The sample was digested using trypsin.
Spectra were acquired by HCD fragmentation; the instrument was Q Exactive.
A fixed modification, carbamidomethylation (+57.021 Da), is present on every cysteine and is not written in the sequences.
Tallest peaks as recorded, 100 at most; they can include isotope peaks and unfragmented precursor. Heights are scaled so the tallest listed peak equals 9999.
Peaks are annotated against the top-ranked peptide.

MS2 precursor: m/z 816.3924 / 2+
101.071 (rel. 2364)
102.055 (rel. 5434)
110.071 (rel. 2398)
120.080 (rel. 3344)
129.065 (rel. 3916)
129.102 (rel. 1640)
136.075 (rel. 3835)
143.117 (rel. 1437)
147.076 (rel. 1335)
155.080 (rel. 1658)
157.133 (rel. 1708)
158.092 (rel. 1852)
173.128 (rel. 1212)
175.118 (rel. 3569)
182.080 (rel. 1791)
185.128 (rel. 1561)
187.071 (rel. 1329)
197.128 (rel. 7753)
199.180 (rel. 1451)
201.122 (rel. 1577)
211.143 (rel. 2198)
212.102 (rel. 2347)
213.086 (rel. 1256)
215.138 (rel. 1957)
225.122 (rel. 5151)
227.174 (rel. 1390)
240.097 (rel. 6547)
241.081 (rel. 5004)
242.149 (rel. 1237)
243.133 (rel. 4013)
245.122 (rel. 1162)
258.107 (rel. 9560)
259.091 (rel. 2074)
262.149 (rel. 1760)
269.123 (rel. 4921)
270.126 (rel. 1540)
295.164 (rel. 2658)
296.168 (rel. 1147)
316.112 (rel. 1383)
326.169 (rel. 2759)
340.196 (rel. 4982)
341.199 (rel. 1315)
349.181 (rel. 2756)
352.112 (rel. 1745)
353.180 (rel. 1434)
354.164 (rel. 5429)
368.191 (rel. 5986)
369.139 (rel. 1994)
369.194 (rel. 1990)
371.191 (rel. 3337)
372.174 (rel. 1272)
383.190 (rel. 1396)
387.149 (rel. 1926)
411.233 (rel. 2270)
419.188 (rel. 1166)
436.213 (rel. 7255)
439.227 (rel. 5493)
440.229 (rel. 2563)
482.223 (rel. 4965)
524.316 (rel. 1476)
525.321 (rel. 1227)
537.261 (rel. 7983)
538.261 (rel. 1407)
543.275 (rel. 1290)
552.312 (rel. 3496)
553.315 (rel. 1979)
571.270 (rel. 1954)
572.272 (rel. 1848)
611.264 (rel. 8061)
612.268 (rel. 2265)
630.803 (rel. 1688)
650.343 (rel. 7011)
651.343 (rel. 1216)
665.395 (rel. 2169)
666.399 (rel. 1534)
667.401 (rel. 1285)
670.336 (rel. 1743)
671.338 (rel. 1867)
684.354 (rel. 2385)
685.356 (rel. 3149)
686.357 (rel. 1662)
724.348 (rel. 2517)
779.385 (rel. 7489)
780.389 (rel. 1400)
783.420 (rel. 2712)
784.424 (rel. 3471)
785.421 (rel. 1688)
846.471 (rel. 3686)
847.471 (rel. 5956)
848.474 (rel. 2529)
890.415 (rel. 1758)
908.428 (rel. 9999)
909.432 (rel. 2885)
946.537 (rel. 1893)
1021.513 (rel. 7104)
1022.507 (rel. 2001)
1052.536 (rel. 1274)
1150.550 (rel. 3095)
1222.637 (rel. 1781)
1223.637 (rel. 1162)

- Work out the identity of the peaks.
  175.118 = y1+ +R, 262.149 = y2+ +S, 349.181 = y3+ +S, 436.213 = y4+ +S, 537.261 = y5+ +T, 650.343 = y6+ +L, 779.385 = y7+ +E, 908.428 = y8+ +E, 1021.513 = y9+ +L, 1150.550 = y10+ +E, 225.122 = b2+ +[Gln->pyro-Glu]-QL, 354.164 = b3+ +E, 482.223 = b4+ +Q, 611.264 = b5+ +E, 724.348 = b6+ +L, 158.092 = y1-NH3+, 245.122 = y2-NH3+, 419.188 = y4-NH3+, 890.415 = y8-H2O+, 630.803 = y11-H2O++, 197.128 = a2+, 326.169 = a3+, 353.180 = int(LEQ-H2O), 369.139 = int(EQE-H2O), 371.191 = int(LEQ), 372.174 = int(ELE), 387.149 = int(EQE), 101.071 = imm. Q, 102.055 = imm. E, 538.261 = y5+ 13C, 612.268 = b5+ 13C, 651.343 = y6+ 13C, 780.389 = y7+ 13C, 909.432 = y8+ 13C

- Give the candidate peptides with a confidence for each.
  {"[Gln->pyro-Glu]-QLEQELEELTSSSR": "99%"}

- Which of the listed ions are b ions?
  b2, b3, b4, b5 and b6.

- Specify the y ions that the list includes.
  y1, y2, y3, y4, y5, y6, y7, y8, y9 and y10.